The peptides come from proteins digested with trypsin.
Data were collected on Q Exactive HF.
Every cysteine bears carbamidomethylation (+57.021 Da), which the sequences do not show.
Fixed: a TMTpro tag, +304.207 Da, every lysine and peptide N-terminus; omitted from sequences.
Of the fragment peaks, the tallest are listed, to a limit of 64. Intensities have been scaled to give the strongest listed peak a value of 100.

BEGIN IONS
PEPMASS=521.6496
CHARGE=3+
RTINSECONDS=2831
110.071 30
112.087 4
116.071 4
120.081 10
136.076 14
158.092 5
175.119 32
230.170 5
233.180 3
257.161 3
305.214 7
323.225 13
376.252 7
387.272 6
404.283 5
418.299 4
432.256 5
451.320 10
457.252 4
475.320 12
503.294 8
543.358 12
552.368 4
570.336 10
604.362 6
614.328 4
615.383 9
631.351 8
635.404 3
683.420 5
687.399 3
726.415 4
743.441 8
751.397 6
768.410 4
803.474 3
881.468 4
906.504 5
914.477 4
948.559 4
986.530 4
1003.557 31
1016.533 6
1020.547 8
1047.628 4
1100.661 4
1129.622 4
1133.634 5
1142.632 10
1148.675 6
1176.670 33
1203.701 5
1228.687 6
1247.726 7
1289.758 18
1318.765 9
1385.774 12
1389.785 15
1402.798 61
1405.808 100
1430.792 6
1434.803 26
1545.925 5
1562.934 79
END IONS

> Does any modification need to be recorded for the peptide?
No, nothing to report.

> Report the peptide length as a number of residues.
Peptide length = 10 residues.

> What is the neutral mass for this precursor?
The expression (m/z − 1.00728) × 3 evaluates to 1561.927 Da.

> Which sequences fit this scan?
VRPYQVELVR (near certain)

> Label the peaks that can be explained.
112.087: Imm-R-NH3 | 136.076: Imm-Y | 158.092: y1-NH3 | 175.119: y1 | 257.161: y2-NH3 | 305.214: whole tag | 387.272: y3 | 404.283: b1 | 543.358: b2-NH3 | 615.383: y5 | 726.415: y6-NH3 | 743.441: y6 | 803.474: b4-NH3 | 906.504: y7 | 948.559: b5 | 986.530: y8-NH3 | 1003.557: y8 | 1047.628: b6 | 1142.632: y9-NH3 | 1148.675: a7 | 1176.670: b7 | 1289.758: b8 | 1562.934: parent

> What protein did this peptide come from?
Elongator complex protein 3 (Elp3, D4ACM1), residues 422 to 431.

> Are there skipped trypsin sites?
No missed sites.

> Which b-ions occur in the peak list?
b1, b5, b6, b7 and b8.